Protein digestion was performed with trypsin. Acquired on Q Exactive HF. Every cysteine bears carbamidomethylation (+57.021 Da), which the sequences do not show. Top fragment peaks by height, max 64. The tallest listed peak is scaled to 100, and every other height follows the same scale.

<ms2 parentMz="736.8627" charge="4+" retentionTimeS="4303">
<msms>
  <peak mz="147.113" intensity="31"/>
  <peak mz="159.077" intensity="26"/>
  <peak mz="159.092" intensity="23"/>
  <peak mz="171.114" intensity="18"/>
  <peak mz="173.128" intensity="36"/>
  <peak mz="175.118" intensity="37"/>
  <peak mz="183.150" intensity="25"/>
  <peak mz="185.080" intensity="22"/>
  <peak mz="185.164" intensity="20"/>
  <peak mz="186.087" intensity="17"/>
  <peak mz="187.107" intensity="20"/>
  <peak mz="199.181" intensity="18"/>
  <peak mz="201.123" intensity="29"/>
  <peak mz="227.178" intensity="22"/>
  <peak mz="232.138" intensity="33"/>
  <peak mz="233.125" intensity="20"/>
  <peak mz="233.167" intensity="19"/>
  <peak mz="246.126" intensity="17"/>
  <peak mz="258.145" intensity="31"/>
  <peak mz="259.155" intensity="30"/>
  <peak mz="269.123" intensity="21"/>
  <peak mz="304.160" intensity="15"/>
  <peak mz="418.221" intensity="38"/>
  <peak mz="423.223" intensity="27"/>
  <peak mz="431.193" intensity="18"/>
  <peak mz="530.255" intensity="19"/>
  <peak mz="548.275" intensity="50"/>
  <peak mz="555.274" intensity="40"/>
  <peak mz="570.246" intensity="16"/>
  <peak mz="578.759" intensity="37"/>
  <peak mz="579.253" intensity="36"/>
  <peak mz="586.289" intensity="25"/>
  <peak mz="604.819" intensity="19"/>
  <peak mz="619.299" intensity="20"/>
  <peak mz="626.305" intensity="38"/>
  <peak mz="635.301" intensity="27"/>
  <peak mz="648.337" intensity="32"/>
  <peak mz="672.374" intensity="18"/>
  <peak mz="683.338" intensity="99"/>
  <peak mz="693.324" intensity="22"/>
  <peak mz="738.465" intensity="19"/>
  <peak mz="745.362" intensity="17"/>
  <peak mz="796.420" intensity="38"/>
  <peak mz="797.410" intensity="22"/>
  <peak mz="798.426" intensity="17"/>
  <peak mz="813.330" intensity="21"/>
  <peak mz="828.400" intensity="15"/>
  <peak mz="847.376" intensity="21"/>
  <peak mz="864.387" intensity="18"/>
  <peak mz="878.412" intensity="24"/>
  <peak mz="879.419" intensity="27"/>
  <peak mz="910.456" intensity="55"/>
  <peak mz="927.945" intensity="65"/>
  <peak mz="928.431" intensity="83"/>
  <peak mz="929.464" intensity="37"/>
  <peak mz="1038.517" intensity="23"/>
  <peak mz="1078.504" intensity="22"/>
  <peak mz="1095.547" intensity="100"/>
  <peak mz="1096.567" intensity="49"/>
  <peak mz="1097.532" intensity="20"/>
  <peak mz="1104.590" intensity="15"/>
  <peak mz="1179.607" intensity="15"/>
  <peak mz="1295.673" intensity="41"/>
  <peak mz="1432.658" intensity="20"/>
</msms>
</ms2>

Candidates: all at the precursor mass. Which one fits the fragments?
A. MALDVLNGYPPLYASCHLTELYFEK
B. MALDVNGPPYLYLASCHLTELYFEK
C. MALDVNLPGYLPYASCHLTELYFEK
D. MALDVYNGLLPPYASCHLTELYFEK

MALDVYNGLLPPYASCHLTELYFEK, listed as D. b and y ions matched in the spectrum: 8 for A, 8 for B, 9 for C and 12 for D.

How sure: 99%
Fragment annotation: y15++ 927.945; y7 929.464; y2-H2O 258.145; y1 147.113; y3 423.223; y14++ 879.419; y4 586.289; b6 693.324; b8-NH3 847.376; b5 530.255; b8 864.387; b4 431.193; y9 1179.607; y6 828.400